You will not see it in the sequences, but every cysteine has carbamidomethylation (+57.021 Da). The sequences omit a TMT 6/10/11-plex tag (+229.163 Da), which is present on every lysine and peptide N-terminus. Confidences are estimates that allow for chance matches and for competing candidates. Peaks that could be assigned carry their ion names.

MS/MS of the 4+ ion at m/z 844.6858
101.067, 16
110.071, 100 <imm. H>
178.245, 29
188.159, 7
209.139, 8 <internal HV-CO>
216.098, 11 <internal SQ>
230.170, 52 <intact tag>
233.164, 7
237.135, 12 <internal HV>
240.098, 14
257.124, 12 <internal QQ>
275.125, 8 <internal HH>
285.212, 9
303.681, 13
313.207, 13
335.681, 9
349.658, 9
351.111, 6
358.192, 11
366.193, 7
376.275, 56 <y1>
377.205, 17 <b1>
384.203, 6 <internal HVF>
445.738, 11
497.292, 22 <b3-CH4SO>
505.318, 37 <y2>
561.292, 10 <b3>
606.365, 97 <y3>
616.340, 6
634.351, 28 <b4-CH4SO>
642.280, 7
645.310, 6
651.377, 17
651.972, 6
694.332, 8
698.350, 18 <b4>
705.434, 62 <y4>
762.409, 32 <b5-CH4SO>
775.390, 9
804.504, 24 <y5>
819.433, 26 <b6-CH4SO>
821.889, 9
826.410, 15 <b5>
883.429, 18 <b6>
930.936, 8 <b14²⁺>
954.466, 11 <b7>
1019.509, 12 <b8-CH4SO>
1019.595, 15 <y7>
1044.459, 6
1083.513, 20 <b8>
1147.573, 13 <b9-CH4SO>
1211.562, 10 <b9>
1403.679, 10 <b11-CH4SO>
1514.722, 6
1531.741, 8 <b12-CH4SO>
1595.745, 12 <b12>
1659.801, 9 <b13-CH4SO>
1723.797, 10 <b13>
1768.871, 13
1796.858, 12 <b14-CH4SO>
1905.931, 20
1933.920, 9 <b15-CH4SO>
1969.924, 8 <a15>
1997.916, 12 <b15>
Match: M[Oxidation]PSHQGAEQQQQQHHVFISQVVTEK (firm, 99%)
Formula: C140[13C]8H233N41[15N]2O45S; Monoisotopic mass: 3374.7196 Da; Error: -1.6 ppm; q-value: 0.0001; Organism: Homo sapiens; Order not fixed by the main ion series: P2-S3, V16-I18, S19-Q20

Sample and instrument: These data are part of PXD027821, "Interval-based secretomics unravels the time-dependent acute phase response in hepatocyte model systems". Sampled organism(s): Homo sapiens. The proteins had been digested by trypsin. Mass spectrometer: Q Exactive.